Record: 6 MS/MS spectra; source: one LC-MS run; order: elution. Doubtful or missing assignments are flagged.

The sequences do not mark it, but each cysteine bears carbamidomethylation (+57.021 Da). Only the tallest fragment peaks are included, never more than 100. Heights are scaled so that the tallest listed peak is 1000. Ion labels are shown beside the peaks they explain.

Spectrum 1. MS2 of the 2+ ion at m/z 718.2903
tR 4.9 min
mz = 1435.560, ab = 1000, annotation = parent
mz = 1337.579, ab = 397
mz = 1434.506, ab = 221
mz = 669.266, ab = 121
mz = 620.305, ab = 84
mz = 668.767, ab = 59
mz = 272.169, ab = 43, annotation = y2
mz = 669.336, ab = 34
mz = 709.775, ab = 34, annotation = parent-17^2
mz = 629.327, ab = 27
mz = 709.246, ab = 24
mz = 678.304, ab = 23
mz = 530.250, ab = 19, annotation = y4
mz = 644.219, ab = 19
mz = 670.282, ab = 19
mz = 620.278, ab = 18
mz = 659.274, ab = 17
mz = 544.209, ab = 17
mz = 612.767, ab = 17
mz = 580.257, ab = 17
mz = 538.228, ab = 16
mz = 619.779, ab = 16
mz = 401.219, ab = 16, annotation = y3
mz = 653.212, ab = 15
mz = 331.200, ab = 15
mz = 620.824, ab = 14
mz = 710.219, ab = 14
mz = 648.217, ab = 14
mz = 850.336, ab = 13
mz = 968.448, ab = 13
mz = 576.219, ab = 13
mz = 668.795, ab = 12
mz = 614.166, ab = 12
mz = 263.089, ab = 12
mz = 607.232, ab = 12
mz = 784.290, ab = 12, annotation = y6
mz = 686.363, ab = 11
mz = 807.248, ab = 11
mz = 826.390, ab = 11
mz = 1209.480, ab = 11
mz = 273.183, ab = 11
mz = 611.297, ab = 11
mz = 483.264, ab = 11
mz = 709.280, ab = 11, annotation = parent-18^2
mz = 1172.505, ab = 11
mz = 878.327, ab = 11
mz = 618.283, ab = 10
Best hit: RKEAS[+79.9663]SS[+79.9663]EEPR (confidence 50%) or RKEAS[+79.9663]S[+79.9663]SEEPR (confidence 35%)
The site of the modification is ambiguous.
Taxon: Homo sapiens | Measured neutral mass: 1434.566 Da

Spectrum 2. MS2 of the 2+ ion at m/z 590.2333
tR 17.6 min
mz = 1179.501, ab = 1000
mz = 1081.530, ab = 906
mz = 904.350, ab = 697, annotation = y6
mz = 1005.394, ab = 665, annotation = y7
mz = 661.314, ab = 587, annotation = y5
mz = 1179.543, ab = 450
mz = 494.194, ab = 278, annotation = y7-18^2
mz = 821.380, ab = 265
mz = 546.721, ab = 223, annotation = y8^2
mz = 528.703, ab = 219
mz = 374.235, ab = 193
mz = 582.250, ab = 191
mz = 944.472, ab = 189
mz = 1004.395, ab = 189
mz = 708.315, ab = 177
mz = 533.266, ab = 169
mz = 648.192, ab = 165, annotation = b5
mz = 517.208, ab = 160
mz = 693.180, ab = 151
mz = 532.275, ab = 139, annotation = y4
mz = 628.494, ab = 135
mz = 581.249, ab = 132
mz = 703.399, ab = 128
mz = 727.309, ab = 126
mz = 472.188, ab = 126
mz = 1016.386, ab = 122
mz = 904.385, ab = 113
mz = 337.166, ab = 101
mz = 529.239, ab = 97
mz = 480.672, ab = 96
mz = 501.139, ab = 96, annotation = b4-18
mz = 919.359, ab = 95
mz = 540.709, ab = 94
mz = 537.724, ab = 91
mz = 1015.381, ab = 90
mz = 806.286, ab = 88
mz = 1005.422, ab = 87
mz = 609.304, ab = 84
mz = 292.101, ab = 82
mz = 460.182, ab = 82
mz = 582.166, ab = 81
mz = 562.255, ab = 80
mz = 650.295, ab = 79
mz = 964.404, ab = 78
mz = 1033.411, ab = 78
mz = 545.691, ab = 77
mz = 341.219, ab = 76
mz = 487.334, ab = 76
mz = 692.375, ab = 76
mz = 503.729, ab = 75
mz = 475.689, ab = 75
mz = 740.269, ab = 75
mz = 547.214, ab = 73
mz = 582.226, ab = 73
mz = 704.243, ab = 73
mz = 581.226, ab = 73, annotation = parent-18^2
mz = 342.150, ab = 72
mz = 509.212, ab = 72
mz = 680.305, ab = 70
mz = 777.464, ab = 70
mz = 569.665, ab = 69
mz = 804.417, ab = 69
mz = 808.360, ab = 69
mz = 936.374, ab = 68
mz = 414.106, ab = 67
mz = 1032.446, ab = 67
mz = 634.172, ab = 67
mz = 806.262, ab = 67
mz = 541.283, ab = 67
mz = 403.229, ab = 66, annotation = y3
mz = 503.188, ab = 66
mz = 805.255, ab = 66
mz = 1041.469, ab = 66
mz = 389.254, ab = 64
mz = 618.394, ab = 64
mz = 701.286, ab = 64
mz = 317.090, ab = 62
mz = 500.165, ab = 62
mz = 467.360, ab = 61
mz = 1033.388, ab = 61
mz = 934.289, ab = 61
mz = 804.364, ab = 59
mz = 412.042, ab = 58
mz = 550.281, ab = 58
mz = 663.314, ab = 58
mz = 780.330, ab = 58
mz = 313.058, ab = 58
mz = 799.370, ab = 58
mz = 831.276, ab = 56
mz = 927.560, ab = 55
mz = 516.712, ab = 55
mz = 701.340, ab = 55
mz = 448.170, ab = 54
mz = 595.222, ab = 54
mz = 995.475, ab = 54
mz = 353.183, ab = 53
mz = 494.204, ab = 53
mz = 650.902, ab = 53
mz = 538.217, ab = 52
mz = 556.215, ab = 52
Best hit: SSTY[+79.9663]EELDR (confidence 99%)
Formula: C45H71N12O23P | Cleavages seen: 6 of 8 | Taxon: Homo sapiens | Measured neutral mass: 1178.452 Da

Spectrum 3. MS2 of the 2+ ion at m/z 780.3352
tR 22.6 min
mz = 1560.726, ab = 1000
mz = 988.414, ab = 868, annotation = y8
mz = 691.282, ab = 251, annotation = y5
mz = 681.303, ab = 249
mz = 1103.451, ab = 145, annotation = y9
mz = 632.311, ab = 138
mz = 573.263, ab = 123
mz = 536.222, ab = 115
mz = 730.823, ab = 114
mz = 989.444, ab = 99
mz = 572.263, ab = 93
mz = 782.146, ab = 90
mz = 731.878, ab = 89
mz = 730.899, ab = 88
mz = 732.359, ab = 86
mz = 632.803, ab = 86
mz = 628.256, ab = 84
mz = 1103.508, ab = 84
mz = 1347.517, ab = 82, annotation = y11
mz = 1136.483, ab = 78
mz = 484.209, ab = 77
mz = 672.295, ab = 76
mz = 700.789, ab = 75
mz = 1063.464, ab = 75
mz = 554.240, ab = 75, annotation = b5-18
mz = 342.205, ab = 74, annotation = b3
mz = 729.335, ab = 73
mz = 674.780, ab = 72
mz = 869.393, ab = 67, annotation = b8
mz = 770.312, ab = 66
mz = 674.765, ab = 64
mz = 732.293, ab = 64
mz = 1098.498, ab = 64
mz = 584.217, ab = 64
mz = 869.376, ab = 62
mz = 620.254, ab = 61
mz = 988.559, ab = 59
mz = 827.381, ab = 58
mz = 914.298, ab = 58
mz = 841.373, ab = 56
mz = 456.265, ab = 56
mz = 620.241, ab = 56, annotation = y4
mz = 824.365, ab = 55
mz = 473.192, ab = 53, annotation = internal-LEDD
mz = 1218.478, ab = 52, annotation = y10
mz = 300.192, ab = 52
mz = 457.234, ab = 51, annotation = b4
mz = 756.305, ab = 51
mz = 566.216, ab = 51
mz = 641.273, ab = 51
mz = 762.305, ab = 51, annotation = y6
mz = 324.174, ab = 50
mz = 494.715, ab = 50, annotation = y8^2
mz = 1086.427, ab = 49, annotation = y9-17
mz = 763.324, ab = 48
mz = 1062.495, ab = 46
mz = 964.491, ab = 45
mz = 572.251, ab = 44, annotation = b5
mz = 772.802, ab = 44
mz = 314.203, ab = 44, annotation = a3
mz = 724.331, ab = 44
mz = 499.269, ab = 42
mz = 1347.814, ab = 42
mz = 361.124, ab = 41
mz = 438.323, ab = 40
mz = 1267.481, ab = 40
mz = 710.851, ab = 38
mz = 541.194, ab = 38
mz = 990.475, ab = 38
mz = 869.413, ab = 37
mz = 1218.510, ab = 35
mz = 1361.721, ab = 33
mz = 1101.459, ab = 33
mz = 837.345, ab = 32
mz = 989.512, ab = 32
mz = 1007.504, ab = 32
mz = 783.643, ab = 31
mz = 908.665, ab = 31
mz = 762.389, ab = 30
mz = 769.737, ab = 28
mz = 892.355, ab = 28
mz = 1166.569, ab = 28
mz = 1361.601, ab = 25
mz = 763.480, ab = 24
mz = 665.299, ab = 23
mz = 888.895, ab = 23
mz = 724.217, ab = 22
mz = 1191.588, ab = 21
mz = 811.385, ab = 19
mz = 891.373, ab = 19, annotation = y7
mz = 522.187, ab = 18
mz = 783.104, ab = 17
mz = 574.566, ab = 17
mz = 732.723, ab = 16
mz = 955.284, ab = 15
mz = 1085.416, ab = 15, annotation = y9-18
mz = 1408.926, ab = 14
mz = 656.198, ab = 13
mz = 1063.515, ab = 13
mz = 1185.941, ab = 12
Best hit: VLEDDPEAAY[+79.9663]TTR (confidence 99%)
Formula: C63H99N16O28P | Cleavages seen: 8 of 12 | Measured neutral mass: 1558.656 Da

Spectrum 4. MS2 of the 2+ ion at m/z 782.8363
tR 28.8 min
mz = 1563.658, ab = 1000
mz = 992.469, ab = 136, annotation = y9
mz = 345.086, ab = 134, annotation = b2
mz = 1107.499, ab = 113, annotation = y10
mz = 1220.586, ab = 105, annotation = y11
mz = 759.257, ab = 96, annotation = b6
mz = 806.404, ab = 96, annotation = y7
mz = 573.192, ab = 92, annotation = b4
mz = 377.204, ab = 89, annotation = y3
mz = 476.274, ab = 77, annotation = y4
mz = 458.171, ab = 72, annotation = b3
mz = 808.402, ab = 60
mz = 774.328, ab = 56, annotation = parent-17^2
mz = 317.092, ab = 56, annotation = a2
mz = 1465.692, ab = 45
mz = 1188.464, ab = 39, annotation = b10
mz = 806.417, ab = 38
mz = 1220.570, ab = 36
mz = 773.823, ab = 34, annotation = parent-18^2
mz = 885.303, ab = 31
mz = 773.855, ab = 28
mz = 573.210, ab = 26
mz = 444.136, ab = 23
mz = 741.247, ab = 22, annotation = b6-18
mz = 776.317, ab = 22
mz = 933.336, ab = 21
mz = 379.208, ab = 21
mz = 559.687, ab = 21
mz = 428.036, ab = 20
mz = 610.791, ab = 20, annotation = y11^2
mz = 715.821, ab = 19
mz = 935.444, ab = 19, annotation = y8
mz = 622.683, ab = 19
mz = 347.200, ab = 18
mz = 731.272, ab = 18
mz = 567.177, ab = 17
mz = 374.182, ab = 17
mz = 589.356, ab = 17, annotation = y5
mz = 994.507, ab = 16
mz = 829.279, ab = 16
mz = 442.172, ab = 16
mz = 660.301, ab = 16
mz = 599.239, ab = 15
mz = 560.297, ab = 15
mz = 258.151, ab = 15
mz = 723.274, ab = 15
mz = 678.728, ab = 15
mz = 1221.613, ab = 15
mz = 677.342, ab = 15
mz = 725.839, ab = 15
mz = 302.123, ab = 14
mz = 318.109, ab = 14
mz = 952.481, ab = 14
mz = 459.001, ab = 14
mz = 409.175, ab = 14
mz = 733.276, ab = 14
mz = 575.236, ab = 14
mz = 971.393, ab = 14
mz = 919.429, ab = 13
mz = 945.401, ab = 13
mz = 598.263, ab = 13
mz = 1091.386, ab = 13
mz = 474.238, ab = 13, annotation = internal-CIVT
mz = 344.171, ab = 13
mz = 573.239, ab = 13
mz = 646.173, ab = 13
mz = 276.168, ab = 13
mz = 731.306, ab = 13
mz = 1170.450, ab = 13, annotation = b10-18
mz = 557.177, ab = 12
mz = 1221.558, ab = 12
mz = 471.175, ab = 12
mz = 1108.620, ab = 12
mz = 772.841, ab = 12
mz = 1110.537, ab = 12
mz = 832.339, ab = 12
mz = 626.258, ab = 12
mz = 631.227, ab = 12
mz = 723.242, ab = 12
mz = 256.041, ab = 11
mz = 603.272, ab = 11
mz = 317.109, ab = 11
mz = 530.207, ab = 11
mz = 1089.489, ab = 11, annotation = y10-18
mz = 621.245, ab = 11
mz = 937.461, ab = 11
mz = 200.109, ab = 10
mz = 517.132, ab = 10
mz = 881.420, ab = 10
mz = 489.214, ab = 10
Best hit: TY[+79.9663]LDGEGCIVTEK (confidence 99%)
Formula: C63H102N15O27PS | Cleavages seen: 8 of 12 | Taxon: Homo sapiens | Measured neutral mass: 1563.658 Da

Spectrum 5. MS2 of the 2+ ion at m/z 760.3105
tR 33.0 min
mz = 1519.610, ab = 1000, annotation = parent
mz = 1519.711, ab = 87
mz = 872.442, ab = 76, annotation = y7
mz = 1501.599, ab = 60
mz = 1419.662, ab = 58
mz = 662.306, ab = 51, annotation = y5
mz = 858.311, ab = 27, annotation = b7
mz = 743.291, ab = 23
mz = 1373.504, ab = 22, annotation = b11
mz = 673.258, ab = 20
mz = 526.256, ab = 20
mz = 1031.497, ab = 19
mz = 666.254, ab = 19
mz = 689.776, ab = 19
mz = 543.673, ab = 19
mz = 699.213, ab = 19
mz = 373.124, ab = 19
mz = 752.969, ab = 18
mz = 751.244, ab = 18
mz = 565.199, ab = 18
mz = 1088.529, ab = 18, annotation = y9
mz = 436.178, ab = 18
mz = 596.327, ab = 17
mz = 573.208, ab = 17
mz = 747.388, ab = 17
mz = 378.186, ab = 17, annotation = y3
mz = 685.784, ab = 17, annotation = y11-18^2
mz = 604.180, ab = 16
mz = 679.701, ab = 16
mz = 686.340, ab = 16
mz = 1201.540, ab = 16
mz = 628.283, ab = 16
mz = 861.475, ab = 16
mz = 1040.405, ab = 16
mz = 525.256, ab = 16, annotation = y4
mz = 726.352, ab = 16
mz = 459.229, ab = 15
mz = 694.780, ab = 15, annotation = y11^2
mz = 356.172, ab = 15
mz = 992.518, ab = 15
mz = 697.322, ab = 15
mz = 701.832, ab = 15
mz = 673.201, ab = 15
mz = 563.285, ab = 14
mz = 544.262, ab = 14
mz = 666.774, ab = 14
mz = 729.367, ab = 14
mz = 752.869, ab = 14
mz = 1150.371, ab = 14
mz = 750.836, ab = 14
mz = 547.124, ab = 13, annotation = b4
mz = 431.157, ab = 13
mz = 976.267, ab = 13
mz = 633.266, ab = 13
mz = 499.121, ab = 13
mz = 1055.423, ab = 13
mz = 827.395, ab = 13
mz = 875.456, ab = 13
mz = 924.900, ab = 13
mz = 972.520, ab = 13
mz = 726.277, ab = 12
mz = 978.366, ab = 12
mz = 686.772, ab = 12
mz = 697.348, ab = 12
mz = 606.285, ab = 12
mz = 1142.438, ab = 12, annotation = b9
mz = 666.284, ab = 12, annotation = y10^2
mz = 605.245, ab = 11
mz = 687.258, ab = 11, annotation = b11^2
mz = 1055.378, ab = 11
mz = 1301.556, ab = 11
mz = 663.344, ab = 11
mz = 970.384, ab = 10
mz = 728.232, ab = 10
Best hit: MGY[+79.9663]DTPLHFACK (confidence 90%)
Formula: C64H95N16O21PS2 | Cleavages seen: 9 of 11 | Taxon: Homo sapiens | Measured neutral mass: 1518.606 Da

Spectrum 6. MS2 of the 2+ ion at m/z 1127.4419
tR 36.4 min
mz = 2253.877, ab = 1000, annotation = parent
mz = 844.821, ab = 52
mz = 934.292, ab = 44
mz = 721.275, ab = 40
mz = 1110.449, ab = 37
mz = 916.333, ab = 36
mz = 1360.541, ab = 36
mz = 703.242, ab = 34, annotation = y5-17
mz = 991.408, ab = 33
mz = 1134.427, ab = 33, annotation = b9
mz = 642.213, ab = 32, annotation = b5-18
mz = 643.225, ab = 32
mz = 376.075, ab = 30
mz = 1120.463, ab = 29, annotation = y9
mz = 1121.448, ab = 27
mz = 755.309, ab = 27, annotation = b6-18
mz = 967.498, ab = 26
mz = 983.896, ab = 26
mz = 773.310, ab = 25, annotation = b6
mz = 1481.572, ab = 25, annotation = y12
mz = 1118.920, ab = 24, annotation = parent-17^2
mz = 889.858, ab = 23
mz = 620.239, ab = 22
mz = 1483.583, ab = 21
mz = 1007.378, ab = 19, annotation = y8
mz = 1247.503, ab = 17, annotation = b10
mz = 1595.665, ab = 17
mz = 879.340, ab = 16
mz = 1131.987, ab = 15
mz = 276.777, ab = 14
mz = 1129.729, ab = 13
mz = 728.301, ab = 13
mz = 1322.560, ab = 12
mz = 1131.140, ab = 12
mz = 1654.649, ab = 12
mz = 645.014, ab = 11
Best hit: Y[+79.9663]SESLLCSNLESATY[+79.9663]SNR (confidence 25%) or Y[+79.9663]SESLLCSNLESATYS[+79.9663]NR (confidence 15%) or Y[+79.9663]SESLLCSNLESAT[+79.9663]YSNR (confidence 5%) or Y[+79.9663]SESLLCSNLES[+79.9663]ATYSNR (confidence 5%)
The site of the modification is ambiguous.
Measured neutral mass: 2252.869 Da

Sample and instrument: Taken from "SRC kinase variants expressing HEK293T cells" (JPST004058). The sample was taken from Homo sapiens. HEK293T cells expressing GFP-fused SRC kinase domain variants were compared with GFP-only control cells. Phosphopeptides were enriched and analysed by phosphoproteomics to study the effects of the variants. Recorded for this sample: strain: HEK293T; material: cell lysate; extract: TiO2 phosphopeptide enrichment. Enzymatic digestion was performed using trypsin.